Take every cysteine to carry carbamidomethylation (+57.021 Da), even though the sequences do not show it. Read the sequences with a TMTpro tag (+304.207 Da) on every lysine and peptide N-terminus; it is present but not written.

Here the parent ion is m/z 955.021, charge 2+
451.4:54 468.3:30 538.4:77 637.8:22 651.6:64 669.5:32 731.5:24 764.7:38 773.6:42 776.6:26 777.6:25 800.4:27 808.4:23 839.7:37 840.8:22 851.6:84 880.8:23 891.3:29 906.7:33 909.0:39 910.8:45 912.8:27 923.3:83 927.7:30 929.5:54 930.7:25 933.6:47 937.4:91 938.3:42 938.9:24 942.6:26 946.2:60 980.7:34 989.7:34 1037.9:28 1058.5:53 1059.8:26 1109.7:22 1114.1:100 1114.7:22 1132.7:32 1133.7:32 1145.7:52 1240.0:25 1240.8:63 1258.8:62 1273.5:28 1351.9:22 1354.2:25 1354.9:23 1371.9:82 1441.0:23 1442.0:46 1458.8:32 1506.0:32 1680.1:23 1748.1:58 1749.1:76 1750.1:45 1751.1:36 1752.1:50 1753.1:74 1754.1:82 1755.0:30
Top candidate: YSNMEESLLSK
How sure: very strong
Formula: C71[13C]14H139N15[15N]4O27S
Calculated mass: 1908.0160 Da
Explained intensity: 37%
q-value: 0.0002
From protein: Phosphatidylinositol 4-kinase alpha (PI4KA, P42356)
Location: 197-207
Protein's organism: Homo sapiens
Stretches of unproven order: S2-N3
Fragment annotation: 451.4 (y1), 538.4 (y2), 651.6 (y3), 764.7 (y4), 851.6 (y5), 980.7 (y6), 1109.7 (y7), 1240.8 (y8), 1442.0 (y10), 468.3 (b1), 669.5 (b3), 800.4 (b4), 929.5 (b5), 1058.5 (b6), 1145.7 (b7), 1258.8 (b8), 1371.9 (b9), 1458.8 (b10), 946.2 (parent-H2O++), 930.7 (b5 isotope)

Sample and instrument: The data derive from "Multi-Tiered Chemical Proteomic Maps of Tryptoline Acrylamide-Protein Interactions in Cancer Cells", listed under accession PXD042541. Sample from Homo sapiens. Conditions of this sample: strain: Ramos; material: cells. The digesting enzyme was trypsin. Fragment ions were generated by CID. Fragment masses are of low resolution, good to about 0.5 m/z.